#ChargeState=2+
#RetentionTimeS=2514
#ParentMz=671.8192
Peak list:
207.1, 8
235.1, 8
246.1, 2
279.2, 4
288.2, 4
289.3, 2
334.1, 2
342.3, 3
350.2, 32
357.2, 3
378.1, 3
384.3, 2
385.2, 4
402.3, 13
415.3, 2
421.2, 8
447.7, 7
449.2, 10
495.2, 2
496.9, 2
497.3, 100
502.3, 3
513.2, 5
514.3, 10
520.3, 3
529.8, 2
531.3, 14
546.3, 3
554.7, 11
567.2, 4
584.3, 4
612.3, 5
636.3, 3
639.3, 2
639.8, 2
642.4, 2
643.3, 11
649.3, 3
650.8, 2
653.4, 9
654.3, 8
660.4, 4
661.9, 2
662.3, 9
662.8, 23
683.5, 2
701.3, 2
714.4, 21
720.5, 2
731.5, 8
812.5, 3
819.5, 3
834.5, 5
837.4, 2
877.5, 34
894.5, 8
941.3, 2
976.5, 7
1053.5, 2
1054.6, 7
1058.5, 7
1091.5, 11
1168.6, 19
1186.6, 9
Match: AYDVYAEEARR, confident
PTMs: none
Precursor mass error: -5.6 ppm
Matched intensity: 76%
Bond coverage: 8 of 10
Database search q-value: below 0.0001
From protein: Uncharacterized protein (AB1Y20_022952, A0AB34JFN5)
Organism: Prymnesium parvum
Measured neutral mass: 1341.624 Da
Order taken from the database: A1-Y2, A9-R10
Peak labels:
ion	m/z
y3 +ARR	402.3
y4 +E	531.3
y5 +E	660.4
y6 +A	731.5
y7 +Y	894.5
y7 2+	447.7
y8 2+ +V	497.3
y9 2+ +D	554.7
b2 +AY	235.1
b3 +D	350.2
b4 +V	449.2
b5 +Y	612.3
b7 +AE	812.5
b8 +E	941.3
b10 +AR	1168.6
y3-H2O	384.3
y3-NH3	385.2
y4-H2O	513.2
y4-NH3	514.3
y5-H2O	642.4
y5-NH3	643.3
y6-NH3	714.4
y7-NH3	877.5
y8-NH3	976.5
y9-NH3	1091.5
a2	207.1
a4	421.2
a5	584.3
p-H2O 2+	662.8

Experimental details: The sample comes from Prymnesium parvum. Conditions of this sample: strain: 12B1; material: lyophilized cell pellet; extract: tryptic peptides (urea/SDS lysate). Proteins were digested with trypsin. Instrument used: Orbitrap Fusion. Fragmentation used: CID. MS2 resolution: low (0.5 m/z tolerance).